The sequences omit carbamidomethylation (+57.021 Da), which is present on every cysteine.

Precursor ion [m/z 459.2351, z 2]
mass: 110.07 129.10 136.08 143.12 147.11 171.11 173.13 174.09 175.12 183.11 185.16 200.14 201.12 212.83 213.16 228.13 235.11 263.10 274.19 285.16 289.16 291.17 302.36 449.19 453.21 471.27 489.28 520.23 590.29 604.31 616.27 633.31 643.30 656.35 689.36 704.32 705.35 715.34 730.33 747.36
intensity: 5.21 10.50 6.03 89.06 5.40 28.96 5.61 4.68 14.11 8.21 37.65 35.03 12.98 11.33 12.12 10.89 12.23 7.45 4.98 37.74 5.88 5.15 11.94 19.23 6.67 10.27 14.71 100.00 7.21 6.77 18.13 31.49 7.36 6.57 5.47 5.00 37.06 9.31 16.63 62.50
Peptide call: GINIACNR (99%)
Chemical formula: C36H64N14O12S
Matched intensity: 60%
Backbone bonds with an ion: 6 of 7
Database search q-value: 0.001
Neutral mass: 916.456 Da
Order not shown by the fragments: G1-I2
Assignments:
520.23 → y4
143.12 → a2
747.36 → y6
285.16 → b3
200.14 → int(IN-CO)
633.31 → y5
171.11 → b2
449.19 → y3
730.33 → y6-NH3
175.12 → y1
228.13 → int(IN)
289.16 → y2

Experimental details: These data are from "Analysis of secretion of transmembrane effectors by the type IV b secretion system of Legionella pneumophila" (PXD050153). The sample material stems from Legionella pneumophila. The sample was digested using trypsin. Spectra were recorded on Q Exactive using HCD fragmentation.